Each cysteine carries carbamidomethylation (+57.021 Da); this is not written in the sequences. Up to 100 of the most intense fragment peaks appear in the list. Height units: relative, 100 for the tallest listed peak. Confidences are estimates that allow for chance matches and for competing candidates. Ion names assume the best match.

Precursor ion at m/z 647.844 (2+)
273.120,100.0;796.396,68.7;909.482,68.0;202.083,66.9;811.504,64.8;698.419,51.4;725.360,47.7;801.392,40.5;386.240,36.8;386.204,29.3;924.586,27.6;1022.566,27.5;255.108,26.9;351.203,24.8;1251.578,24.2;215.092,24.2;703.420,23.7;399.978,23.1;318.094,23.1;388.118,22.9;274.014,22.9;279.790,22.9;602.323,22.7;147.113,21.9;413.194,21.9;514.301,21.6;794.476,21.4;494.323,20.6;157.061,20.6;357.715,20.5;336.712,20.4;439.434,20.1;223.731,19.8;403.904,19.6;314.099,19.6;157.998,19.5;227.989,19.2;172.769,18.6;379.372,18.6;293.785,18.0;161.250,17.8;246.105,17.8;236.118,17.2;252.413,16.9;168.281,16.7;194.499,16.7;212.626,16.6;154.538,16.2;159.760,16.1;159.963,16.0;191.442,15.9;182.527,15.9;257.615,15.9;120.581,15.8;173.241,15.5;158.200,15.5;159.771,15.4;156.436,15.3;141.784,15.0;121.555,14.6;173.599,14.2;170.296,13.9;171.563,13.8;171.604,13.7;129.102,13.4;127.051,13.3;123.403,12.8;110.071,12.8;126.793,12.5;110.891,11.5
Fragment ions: 147.11 (y1 +K) | 725.36 (y6) | 796.40 (y7 +A) | 909.48 (y8 +L) | 1022.57 (y9 +L) | 202.08 (b2 +NS) | 273.12 (b3 +A) | 386.20 (b4 +L) | 129.10 (y1-H2O) | 386.24 (y4-H3PO4) | 514.30 (y5-H3PO4) | 698.42 (y7-H3PO4) | 811.50 (y8-H3PO4) | 924.59 (y9-H3PO4) | 255.11 (b3-H2O)
Best match: NSALLALQGS[+79.9663]LK
Estimated confidence: very high, 99%
Competing matches: n/a
Calculated mass: 1293.6694 Da | Bond coverage: 6 of 11 | Protein's organism: Mus musculus | Observed mass: 1293.673 Da | Residues whose order the peaks leave open: N1-S2, L7-L11

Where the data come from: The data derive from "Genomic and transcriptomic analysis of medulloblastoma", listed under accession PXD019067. The sample was taken from Mus musculus. Conditions of this sample: material: cerebellar neural progenitor cells (primary culture); extract: phosphopeptides. The protease here was trypsin. Instrument | LTQ Orbitrap Elite.